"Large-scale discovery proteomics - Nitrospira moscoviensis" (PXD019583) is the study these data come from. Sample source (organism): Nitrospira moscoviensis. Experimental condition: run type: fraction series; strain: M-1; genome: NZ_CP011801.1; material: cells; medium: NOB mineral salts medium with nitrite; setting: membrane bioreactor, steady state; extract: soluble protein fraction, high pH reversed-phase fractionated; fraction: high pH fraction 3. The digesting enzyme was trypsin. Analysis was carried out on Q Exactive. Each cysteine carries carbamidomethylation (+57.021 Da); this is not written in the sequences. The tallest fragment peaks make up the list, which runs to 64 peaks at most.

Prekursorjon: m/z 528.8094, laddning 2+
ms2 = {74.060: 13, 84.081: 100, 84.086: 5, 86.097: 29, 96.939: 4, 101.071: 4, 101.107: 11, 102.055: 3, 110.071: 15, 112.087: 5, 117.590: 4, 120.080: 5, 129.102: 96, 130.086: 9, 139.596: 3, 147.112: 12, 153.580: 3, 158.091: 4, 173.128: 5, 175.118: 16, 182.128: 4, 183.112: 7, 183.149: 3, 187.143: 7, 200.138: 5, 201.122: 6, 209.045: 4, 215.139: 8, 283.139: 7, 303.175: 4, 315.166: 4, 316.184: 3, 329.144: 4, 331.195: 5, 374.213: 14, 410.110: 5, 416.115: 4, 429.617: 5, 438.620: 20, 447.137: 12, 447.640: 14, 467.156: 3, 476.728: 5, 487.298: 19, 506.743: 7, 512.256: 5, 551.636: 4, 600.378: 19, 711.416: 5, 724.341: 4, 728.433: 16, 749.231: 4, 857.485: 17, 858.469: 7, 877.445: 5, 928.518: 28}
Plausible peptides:
1. KAEQLIAAGR (99%)
Error: -4.3 ppm; Cleavages seen: 8 of 9; Species: Nitrospira moscoviensis; Observed mass: 1055.604 Da
Assigned peaks: 84.081 is imm. K-17, 86.097 is imm. L/I, 101.071 is imm. Q, 101.107 is a1, 102.055 is imm. E, 112.087 is imm. R-17, 158.091 is y1-17, 175.118 is y1, 182.128 is b2-18, 183.112 is b2-17, 200.138 is b2, 303.175 is y3, 329.144 is int(AEQ), 374.213 is y4, 487.298 is y5, 600.378 is y6, 711.416 is y7-17, 728.433 is y7, 857.485 is y8, 928.518 is y9